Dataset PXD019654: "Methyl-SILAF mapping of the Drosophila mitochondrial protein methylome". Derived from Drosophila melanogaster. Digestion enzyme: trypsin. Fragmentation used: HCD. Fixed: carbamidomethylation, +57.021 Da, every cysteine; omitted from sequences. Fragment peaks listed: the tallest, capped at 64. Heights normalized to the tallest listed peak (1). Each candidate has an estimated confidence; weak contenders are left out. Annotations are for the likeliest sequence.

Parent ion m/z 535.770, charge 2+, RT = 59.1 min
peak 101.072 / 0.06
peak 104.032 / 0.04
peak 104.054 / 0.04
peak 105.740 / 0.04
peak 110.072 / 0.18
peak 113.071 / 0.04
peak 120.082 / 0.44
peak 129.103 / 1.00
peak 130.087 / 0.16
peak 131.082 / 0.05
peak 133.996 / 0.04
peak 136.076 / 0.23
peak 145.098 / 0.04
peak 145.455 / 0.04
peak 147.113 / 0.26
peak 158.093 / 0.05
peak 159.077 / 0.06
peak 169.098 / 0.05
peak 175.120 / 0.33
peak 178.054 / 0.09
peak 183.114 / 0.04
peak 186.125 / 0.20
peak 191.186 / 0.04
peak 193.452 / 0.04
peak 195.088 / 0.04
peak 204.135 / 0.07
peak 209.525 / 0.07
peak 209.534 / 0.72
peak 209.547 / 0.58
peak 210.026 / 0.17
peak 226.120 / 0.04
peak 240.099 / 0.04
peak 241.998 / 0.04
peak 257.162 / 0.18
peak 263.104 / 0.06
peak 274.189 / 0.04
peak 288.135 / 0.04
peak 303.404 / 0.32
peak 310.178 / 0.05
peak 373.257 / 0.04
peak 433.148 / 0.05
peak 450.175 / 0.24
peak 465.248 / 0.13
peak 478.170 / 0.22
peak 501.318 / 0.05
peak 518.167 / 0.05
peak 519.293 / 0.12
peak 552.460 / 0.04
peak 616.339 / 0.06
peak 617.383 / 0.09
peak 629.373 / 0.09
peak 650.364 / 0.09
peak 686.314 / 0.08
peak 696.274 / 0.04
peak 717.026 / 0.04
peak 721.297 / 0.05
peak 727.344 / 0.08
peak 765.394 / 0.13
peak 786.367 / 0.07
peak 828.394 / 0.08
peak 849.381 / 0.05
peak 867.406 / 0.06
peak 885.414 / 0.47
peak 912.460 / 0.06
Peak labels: 120.082 [F immonium], 129.103 [y1-H2O], 130.087 [y1-NH3], 147.113 [y1], 169.098 [b2-NH3], 186.125 [b2], 226.120 [b3-NH3], 465.248 [y4], 727.344 [y6], 828.394 [y7], 867.406 [y8-H2O], 885.414 [y8]
Candidate: GKGTFDNGFK [99%]
Mods: none; Share of listed intensity explained: 35%; Cleavages seen: 5 of 9; Species: Drosophila melanogaster; Neutral mass: 1069.525 Da; Order not shown by the fragments: G1-K2, F5-D6, N7-F9